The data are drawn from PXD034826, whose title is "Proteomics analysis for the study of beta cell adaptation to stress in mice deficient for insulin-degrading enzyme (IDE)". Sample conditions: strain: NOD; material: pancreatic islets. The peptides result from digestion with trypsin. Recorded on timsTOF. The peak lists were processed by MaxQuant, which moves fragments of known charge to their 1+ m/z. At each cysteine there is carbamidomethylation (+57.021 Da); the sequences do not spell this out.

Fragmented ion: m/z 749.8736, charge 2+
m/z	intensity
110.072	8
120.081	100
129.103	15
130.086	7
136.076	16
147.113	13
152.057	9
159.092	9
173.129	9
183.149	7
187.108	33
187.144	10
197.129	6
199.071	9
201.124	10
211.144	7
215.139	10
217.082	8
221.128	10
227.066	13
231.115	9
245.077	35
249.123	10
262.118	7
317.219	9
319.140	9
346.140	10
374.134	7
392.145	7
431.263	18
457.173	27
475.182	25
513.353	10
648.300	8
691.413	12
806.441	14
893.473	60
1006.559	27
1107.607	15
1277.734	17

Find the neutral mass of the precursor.
1497.733 Da. Working: subtract the proton mass 1.00728 from the m/z, then multiply by 2.

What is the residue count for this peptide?
13 residues.

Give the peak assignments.
y1 at 147.113, y3 at 317.219, y4 at 431.263, y6 at 691.413, y7 at 806.441, y8 at 893.473, y9 at 1006.559, y10 at 1107.607, b2 at 245.077, b3 at 392.145, y1-H2O at 129.103, y1-NH3 at 130.086, b2-H2O at 227.066, b3-H2O at 374.134, b4-H2O at 475.182, a2 at 217.082, internal LS-CO at 173.129, internal TL-CO at 187.144, internal TL-H2O at 197.129, internal LS at 201.124, internal TL at 215.139, internal FT-CO at 221.128, internal FT-H2O at 231.115, internal FT at 249.123, imm. F at 120.081

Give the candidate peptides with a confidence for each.
EDFTLSDFINAVK - 99%

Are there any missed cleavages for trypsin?
No missed cleavages.

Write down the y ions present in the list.
y1, y3, y4, y6, y7, y8, y9 and y10.